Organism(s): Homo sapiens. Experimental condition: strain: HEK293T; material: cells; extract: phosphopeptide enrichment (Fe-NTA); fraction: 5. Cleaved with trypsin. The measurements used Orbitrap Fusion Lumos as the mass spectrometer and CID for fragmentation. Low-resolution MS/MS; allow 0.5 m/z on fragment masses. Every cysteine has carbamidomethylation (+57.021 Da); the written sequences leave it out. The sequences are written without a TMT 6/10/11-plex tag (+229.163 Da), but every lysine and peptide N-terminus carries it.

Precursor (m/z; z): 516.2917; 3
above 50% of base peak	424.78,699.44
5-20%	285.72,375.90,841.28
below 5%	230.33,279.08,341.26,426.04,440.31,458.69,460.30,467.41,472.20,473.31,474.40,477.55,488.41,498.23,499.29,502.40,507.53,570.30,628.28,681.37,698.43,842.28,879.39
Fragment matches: y2 +PK (473.31), y3 +P (570.30), y3++ (285.72), y5++ +PT(ph) (424.78), y6++ +A (460.30), b4 (628.28), b5 +A (699.44), y5-H3PO4++ (375.90), b5-H2O (681.37), b7-H3PO4 (879.39), y2 iso1 (474.40)
Candidate peptides:
- LADVAPT(ph)PPK [99%]
Calculated monoisotopic mass: 1545.8573 Da | Precursor mass error: -2.6 ppm | Cleavages seen: 4 of 9 | Taxon: Homo sapiens | Precursor neutral mass: 1545.853 Da | Residues the ladder does not order: L1-V4, P6-T7, P9-K10